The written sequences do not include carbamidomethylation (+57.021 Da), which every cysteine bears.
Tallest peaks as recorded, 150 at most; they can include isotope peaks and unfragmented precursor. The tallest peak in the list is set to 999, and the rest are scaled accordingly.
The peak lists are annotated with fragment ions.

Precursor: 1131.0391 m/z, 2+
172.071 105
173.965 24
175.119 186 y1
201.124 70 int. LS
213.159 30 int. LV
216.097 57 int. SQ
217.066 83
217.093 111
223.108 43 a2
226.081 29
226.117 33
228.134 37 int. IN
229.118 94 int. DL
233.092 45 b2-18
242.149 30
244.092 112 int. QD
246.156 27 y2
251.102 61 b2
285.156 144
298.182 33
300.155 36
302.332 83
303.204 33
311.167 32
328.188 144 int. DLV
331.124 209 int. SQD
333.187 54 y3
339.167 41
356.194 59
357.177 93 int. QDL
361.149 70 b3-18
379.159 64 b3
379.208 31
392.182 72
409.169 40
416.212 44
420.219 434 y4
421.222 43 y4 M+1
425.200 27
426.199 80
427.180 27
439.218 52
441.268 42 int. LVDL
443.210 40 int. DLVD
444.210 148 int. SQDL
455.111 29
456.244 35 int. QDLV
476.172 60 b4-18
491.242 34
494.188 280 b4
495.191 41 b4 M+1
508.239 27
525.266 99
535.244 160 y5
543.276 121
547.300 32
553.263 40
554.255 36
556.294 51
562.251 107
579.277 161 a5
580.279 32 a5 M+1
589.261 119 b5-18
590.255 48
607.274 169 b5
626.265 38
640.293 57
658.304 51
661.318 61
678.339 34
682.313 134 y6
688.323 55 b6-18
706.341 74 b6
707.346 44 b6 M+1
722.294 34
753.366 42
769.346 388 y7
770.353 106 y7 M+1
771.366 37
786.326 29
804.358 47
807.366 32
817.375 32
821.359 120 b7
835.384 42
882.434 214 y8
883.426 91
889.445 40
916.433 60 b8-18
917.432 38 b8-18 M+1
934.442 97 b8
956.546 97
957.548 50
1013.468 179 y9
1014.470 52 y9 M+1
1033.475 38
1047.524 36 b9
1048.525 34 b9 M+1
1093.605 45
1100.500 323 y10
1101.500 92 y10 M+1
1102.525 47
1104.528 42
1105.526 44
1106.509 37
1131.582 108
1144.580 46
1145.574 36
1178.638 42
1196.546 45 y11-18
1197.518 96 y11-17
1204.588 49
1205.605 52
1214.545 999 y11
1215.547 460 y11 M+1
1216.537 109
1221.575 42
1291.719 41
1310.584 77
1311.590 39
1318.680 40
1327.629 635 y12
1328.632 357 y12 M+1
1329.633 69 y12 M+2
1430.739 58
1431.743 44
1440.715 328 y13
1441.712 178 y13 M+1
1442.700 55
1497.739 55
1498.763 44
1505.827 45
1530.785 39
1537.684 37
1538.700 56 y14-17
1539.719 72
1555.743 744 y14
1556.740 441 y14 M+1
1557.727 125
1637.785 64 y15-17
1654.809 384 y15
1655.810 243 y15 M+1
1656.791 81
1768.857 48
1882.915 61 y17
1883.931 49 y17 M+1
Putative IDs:
#1 YSQDLVDLINSMLSFDSSAR: confident
Chemical formula: C97H153N25O35S
Monoisotopic mass: 2260.0682 Da
Precursor mass error: -2.0 ppm

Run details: Organism: Giardia duodenalis assemblage B. Sample conditions: strain: WBC6; material: trophozoites; genotype: wild type (untransfected); medium: modified TYI-S-33. The digestion used trypsin. MS2 spectra: HCD, acquired on Q Exactive HF.